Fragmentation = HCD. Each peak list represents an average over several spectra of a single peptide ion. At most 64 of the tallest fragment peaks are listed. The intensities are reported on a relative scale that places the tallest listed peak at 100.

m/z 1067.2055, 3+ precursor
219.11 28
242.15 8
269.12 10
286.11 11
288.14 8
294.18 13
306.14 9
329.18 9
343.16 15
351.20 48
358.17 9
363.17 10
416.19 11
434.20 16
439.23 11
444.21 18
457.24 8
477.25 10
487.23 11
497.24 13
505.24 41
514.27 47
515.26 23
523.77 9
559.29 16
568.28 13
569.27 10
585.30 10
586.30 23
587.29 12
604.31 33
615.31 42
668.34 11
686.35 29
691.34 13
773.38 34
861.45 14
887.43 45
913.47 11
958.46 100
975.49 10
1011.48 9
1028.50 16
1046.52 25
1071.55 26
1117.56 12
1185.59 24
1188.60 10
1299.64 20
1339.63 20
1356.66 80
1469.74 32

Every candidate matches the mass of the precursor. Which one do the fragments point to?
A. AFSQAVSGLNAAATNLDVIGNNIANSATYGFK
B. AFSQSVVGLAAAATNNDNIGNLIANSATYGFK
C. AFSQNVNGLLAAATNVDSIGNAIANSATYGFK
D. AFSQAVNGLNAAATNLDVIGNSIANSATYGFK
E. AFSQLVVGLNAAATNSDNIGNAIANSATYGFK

Candidate A, AFSQAVSGLNAAATNLDVIGNNIANSATYGFK. b and y ions matched in the spectrum: 24 for A, 13 for B, 13 for C, 16 for D and 13 for E.

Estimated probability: 99%
What each peak is: y2 at 294.18; y3 at 351.20; y4 at 514.27; y5 at 615.31; y6 at 686.35; y7 at 773.38; y8 at 887.43; y9 at 958.46; y10 at 1071.55; y11 at 1185.59; y12 at 1299.64; y13 at 1356.66; y14 at 1469.74; b2 at 219.11; b3 at 306.14; b4 at 434.20; b5 at 505.24; b6 at 604.31; b7 at 691.34; b9 at 861.45; b10 at 975.49; b11 at 1046.52; b12 at 1117.56; b13 at 1188.60; y4-NH3 at 497.24; y6-H2O at 668.34; y13-NH3 at 1339.63; b3-H2O at 288.14; b4-H2O at 416.19; b5-H2O at 487.23; b6-H2O at 586.30; a5 at 477.25; int(GNN) at 286.11; int(TNL) at 329.18; int(NLD) at 343.16; int(AATN) at 358.17; int(FSQ) at 363.17; int(TNLD) at 444.21; b6-H2O 13C at 587.29